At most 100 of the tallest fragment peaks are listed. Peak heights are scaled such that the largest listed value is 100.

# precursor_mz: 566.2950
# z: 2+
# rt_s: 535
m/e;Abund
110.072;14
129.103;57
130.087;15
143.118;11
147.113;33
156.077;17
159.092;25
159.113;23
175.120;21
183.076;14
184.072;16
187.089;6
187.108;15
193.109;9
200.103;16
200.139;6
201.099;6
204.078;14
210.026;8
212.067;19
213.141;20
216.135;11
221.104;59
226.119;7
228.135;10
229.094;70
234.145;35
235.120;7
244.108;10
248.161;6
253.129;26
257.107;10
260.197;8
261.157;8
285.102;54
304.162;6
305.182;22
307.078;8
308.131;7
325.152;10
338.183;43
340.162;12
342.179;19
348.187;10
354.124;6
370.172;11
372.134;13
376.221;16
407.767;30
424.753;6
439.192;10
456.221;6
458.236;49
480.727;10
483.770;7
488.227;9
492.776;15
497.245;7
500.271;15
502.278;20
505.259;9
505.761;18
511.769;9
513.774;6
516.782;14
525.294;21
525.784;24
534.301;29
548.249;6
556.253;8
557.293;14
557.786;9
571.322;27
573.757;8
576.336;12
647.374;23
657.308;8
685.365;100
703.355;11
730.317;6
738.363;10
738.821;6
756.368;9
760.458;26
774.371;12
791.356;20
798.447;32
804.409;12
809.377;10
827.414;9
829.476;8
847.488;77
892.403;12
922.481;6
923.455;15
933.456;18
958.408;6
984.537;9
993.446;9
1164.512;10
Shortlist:
* M[Oxidation]HSLATVAASK [0.99]
Formula: C47H82N14O16S | Calculated mass: 1130.5754 Da | Share of listed intensity explained: 38% | Bonds covered: 10 of 10 | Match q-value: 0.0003 | Protein: Guanidinoacetate N-methyltransferase (gamt, Q71N41) | Protein's organism: Danio rerio | Residues whose order the peaks leave open: none
Annotation:
y1: 147.113
y2: 234.145
y3: 305.182
y4: 376.221
y6: 576.336
y7: 647.374
y8: 760.458
y9: 847.488
y10: 984.537
y10(2+): 492.776
b2: 285.102
b3: 372.134
b5: 556.253
b6: 657.308
b7: 756.368
b8: 827.414
y1-H2O: 129.103
y1-NH3: 130.087
y2-H2O: 216.135
y9-H2O: 829.476
y10-H2O(2+): 483.770
b2-CH4SO: 221.104
b3-H2O: 354.124
b7-H2O: 738.363
a2: 257.107
p-CH4SO(2+): 534.301
p-H2O(2+): 557.293
p-NH3(2+): 557.786
int(HSL): 338.183
immonium H: 110.072

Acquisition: Material from Danio rerio was analysed. Protein digestion was performed with trypsin. Which instrument and fragmentation? Q Exactive HF and HCD.